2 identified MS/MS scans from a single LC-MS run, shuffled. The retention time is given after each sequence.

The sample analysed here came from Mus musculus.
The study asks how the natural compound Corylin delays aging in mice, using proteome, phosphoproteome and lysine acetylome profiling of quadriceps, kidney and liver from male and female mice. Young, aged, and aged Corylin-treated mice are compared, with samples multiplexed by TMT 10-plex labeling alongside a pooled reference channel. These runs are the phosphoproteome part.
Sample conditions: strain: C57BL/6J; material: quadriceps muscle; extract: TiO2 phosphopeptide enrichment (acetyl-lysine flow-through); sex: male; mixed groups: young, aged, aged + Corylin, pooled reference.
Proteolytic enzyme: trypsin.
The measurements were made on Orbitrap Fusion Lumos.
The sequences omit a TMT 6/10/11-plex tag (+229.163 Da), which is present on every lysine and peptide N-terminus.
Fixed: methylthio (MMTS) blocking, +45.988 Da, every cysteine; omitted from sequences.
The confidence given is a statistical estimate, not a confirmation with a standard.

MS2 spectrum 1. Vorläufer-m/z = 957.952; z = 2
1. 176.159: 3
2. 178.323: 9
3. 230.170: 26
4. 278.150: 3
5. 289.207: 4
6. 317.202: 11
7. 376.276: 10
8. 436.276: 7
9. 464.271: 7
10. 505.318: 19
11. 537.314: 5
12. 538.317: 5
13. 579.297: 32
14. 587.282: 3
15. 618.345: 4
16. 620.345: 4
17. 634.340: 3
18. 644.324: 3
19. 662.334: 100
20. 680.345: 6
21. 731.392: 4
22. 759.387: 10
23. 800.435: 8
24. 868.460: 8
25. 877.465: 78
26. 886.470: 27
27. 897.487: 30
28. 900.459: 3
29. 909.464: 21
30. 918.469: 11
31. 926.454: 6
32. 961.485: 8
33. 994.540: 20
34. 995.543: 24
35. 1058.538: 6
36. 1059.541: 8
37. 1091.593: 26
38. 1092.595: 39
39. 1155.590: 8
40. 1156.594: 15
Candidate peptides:
- SFDT(+79.97)PPPPM(+15.99)DEK	0.99
Fragment annotation:
230.17  whole tag
289.21  a1
317.20  b1
376.28  y1
436.28  a2
464.27  b2
505.32  y2
579.30  b3
620.35  y3
662.33  b4-98
759.39  b5-98
800.44  y5-64
897.49  y6-64
961.49  y6
994.54  y7-64
995.54  y7-64 M+1
1058.54  y7
1059.54  y7 M+1
1091.59  y8-64
1155.59  y8
Elution time: 37.8 minutes

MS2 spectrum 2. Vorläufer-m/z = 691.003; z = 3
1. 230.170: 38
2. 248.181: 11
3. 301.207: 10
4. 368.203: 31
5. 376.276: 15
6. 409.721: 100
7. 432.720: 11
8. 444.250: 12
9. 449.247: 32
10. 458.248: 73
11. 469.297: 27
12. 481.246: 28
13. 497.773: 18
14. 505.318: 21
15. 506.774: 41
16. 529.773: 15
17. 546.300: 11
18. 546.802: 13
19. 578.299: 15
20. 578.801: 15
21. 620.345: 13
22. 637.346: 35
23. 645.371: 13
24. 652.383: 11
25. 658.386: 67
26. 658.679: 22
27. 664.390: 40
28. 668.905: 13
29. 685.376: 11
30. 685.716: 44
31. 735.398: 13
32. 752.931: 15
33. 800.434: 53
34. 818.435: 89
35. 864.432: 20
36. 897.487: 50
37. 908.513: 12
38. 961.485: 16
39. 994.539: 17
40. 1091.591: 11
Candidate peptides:
- RSFDT(+79.97)PPPPM(+15.99)DEK	0.99
Fragment annotation:
230.17  whole tag
368.20  b4(2+)
376.28  y1
409.72  b5-98(2+)
432.72  y5(2+)
449.25  y6-64(2+)
458.25  b6-98(2+)
481.25  y6(2+)
497.77  y7-64(2+)
505.32  y2
506.77  b7-98(2+)
529.77  y7(2+)
546.30  y8-64(2+)
546.80  y8-64(2+) M+1
578.30  y8(2+)
578.80  y8(2+) M+1
620.35  y3
735.40  b4
800.43  y5-64
818.44  b5-98
864.43  y5
897.49  y6-64
961.49  y6
994.54  y7-64
1091.59  y8-64
Elution time: 32.4 minutes